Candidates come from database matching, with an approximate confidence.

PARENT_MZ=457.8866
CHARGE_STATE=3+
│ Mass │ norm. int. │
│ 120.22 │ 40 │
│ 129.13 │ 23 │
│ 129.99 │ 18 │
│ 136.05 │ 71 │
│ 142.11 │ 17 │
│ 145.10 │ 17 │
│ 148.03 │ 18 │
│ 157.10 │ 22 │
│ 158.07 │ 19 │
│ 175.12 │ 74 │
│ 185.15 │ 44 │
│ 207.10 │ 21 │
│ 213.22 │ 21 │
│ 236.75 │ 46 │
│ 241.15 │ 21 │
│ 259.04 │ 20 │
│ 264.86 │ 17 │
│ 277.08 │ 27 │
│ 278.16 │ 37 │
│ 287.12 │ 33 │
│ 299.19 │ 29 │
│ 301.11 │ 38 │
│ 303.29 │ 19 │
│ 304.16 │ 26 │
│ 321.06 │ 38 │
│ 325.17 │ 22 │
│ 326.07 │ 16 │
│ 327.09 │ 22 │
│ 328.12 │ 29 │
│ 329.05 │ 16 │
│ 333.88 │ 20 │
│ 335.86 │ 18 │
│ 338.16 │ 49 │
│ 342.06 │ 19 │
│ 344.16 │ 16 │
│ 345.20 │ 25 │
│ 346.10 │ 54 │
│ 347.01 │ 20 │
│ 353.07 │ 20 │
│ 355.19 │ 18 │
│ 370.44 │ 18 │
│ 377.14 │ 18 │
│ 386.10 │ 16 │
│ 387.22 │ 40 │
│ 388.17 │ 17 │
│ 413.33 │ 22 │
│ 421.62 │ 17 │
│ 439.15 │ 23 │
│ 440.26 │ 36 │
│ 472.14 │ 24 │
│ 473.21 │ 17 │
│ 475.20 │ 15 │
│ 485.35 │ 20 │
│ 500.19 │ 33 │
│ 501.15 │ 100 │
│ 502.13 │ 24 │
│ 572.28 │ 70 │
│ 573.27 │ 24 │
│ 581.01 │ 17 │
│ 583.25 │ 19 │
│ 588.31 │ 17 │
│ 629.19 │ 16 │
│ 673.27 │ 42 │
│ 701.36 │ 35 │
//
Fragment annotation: 175.12: y1, 338.16: y2, 501.15: y3, 572.28: y4, 673.27: y5, 304.16: b2, 157.10: y1-18, 301.11: b5-98^2, 287.12: b2-17 or y4^2, 387.22: b7-98^2 or b3-18, 136.05: imm(Y), 502.13: y3+i, 573.27: y4+i
Top hit: FRTIT(ph)TAYYR - 65%; or FRT(ph)ITTAYYR - 20%; or FRTITT(ph)AYYR - 10%
The site of the modification is ambiguous.
Neutral mass: 1370.638 Da

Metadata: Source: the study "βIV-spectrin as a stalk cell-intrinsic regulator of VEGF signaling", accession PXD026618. The biological source of the sample is Mus musculus. The sample: material: endothelial cells; extract: phosphopeptide enrichment, Fe-NTA. The measurements were made on Orbitrap Fusion Lumos. Fragment tolerance: 0.5 m/z.